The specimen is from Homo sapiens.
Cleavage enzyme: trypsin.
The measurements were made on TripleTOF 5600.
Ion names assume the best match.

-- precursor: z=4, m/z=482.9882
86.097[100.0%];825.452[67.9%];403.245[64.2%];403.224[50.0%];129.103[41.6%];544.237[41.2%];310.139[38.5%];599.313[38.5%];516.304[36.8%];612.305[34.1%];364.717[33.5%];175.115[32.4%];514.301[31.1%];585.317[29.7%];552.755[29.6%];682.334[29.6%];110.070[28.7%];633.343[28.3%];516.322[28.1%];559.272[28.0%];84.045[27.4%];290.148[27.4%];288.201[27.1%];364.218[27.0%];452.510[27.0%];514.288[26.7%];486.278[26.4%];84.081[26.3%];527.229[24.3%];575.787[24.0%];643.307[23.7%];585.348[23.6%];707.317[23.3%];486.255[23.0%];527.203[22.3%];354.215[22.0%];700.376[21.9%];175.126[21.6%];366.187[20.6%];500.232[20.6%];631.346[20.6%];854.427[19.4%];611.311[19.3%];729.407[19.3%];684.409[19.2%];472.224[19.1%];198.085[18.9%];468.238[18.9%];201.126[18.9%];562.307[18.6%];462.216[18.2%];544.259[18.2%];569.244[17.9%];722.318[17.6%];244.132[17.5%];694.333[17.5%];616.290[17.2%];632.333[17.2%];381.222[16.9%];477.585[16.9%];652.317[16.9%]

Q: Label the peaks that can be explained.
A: 290.15 y2, 403.22 y3, 516.32 y4, 631.35 y5, 825.45 y7, 244.13 b2, 544.24 b5, 643.31 b6, 552.76 b10(2+), 707.32 b13(2+), 527.20 b5-17, 310.14 int. DPP, 472.22 int. MKDP, 84.05 imm(E-18), 84.08 imm(K-17), 86.10 imm(L/I)

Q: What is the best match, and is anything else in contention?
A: KDGENVSMKDPPDLLDR
Reliability: confident
Also possible: none close

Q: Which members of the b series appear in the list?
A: b2, b5, b6, b10 and b13.

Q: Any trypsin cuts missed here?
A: 2 skipped, after K1 and K9.

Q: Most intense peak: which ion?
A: At m/z 86.097: imm(L/I), corresponding to the immonium ion of leucine or isoleucine.